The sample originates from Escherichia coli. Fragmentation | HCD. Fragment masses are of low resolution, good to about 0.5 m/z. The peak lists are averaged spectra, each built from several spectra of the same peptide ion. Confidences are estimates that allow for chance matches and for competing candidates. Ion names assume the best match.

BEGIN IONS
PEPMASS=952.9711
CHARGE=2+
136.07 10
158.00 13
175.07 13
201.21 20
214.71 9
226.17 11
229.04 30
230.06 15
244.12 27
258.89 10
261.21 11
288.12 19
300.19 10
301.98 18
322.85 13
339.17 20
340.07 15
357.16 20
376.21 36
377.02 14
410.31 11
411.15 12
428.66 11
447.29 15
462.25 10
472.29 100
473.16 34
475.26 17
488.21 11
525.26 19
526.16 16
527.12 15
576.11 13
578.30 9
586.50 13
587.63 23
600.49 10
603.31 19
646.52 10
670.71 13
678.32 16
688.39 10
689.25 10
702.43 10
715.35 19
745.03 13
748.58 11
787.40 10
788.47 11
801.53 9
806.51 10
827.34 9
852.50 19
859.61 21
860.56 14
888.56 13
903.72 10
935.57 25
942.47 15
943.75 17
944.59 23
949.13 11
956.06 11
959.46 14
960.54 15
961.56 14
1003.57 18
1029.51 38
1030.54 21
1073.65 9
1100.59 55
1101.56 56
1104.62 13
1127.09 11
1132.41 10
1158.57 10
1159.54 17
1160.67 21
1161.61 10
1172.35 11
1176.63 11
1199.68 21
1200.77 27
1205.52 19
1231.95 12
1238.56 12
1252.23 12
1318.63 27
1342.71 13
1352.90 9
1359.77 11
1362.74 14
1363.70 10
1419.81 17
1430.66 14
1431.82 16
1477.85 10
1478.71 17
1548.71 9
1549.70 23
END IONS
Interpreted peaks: 472.29 = y4 | 1100.59 = y10 | 1029.51 = y9 | 473.16 = y4+i | 1318.63 = b12 | 244.12 = b2 | 1199.68 = y11 | 1030.54 = y9+i | 357.16 = b3 | 339.17 = b3-H2O | 525.26 = b5-H2O | 715.35 = y6 | 678.32 = a6 | 942.47 = y8 | 1362.74 = y12 | 175.07 = y1 | 411.15 = b4-NH3 | 226.17 = b2-H2O | 410.31 = b4-H2O | 787.40 = b7-H2O | 689.25 = b6-NH3 | 1477.85 = y13 | 1363.70 = y12+i | 136.07 = imm. Y | 688.39 = b6-H2O | 600.49 = y11²⁺ | 1548.71 = y14
Call: QDIADYVASNIQDPLSR (99%)
Elemental formula: C81H129N23O30 | Monoisotopic mass: 1903.9276 Da | Matched intensity: 34% | Cleavages seen: 12 of 16 | Order not shown by the fragments: Q1-D2, N10-I11, P14-S16